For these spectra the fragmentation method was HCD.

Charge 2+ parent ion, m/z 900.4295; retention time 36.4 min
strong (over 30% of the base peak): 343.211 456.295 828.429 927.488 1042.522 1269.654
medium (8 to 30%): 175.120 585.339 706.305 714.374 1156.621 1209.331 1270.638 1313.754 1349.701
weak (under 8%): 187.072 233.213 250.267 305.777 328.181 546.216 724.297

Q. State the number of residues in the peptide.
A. Its length is 16 residues.

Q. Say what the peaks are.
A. {"175.120": "y1", "343.211": "y3", "456.295": "y4", "585.339": "y5", "714.374": "y6", "828.429": "y7", "927.488": "y8", "1042.522": "y9", "1269.654": "y11", "187.072": "b2"}

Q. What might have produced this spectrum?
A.
* GETNENIDVNEELPAR (confidence 0.99)